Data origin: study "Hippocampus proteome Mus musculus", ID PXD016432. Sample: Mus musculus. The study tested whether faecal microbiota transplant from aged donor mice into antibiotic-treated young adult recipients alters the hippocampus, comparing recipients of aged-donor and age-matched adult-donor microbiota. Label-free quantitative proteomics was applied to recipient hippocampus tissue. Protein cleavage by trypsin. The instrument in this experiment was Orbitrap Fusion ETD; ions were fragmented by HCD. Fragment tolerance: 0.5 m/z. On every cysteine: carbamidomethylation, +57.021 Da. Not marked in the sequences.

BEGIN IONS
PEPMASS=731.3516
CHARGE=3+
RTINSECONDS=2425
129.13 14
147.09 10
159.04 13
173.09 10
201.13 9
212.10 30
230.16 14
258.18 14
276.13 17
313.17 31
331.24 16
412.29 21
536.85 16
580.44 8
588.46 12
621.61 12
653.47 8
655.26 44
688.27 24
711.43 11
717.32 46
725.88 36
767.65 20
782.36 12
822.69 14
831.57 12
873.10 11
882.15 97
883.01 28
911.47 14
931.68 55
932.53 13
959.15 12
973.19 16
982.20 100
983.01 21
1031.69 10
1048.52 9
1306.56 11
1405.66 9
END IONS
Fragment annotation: 129.13 -> y1-H2O | 147.09 -> y1 | 212.10 -> b2-H2O | 230.16 -> b2 | 258.18 -> y2-H2O | 276.13 -> y2 | 313.17 -> b3-H2O | 331.24 -> b3 | 412.29 -> b4-H2O | 580.44 -> y9-H2O++ | 588.46 -> y14+++ | 621.61 -> y15+++ | 653.47 -> y5 | 655.26 -> y16+++ | 688.27 -> y17+++ | 767.65 -> y12++ | 782.36 -> y6 | 822.69 -> y13-H2O++ | 831.57 -> y13++ | 873.10 -> y14-H2O++ | 882.15 -> y14++ | 911.47 -> y7 | 931.68 -> y15++ | 959.15 -> b16++ | 973.19 -> y16-H2O++ | 982.20 -> y16++ | 1031.69 -> y17++ | 1048.52 -> y8 | 1306.56 -> y10 | 1405.66 -> y11
Putative IDs:
#1 (carb)-SVTVTQKVEEHEETFEEK | strong
Calculated mass: 2191.0281 Da
Share of listed intensity explained: 77%
Cleavages seen: 14 of 17
From protein: Neurofilament medium polypeptide (Nefm, P08553)
Location: 808-825
Organism: Mus musculus
Measured neutral mass: 2191.033 Da